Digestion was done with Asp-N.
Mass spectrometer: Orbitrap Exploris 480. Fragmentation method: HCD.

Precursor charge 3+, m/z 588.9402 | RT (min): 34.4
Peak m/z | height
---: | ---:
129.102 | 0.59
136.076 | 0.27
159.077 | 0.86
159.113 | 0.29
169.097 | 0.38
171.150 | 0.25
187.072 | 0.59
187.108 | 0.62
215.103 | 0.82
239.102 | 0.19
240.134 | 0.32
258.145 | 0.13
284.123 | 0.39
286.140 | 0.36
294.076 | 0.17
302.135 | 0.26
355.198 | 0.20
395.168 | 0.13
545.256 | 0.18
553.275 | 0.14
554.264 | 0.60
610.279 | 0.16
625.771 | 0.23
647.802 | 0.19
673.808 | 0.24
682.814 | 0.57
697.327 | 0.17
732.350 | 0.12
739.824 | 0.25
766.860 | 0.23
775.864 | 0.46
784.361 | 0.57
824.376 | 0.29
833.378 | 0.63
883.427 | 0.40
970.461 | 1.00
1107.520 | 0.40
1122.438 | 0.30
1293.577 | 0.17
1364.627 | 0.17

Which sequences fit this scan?
VDSVAGEHSVSGRSSAYG (secure)

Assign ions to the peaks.
239.102: y_2; 697.327: y_7; 784.361: y_8; 883.427: y_9; 970.461: y_10; 1107.520: y_11; 554.264: y_11^2; 1293.577: y_13; 1364.627: y_14; 682.814: y_14^2; 732.350: y_15^2; 775.864: y_16^2; 833.378: y_17^2; 215.103: b_2; 302.135: b_3; 545.256: y_11-H2O^2; 673.808: y_14-H2O^2; 766.860: y_16-H2O^2; 824.376: y_17-H2O^2; 284.123: b_3-H2O; 187.108: a_2; 159.077: int. SA; 187.072: int. GE; 240.134: int. SVA-H2O; 258.145: int. SVA; 395.168: int. AGEH; 136.076: imm. Y

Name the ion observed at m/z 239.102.
m/z 239.102 is due to y_2, that is, the last 2 residues (YG), charge 1+.